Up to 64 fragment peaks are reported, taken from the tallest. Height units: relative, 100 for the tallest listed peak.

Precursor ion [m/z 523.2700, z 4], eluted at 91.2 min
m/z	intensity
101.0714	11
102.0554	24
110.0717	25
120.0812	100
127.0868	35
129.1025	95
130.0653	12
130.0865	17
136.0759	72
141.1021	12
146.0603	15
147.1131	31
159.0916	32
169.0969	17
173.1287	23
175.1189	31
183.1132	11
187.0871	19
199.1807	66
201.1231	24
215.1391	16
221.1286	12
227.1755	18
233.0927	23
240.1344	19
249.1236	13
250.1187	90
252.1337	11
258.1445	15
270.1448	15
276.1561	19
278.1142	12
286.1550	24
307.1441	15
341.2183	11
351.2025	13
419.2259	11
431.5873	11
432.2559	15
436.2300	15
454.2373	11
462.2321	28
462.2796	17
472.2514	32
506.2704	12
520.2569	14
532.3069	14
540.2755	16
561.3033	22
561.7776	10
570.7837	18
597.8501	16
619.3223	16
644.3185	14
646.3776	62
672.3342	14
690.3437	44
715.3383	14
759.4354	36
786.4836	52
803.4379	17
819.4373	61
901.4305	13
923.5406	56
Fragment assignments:
immonium Q 101.0714
immonium E 102.0554
immonium F 120.0812
y1-H2O 129.1025
y1-NH3 130.0865
y1 147.1131
immonium W 159.0916
b2-NH3 183.1132
b3-NH3 240.1344
y2-H2O 258.1445
y2 276.1561
b6-H2O 454.2373
y3 462.2321
b6 472.2514
y13+++ 540.2755
y4 561.3033
b12-H2O++ 561.7776
b12++ 570.7837
b13++ 644.3185
y5-H2O 672.3342
y5 690.3437
y6 803.4379
Match: KAGGTGPGEEKQFLEVWEK
ID confidence: probable, 90%
Not ruled out: n/a
Mods: none
Elemental formula: C94H144N24O30
Precursor error: +1.4 ppm
Share of listed intensity explained: 36%
Backbone bonds with an ion: 8 of 18
Protein match: Acylamino-acid-releasing enzyme (APEH, P13798)
Position in protein: 108-126
Neutral mass: 2089.051 Da

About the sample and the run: The sample analysed here came from Homo sapiens. Recorded for this sample: material: peripheral blood mononuclear cells; treatment: inflammatory stimulation plus dexamethasone; extract: cytoplasmic proteins. Digestion protease: trypsin. Peptide fragmentation: HCD.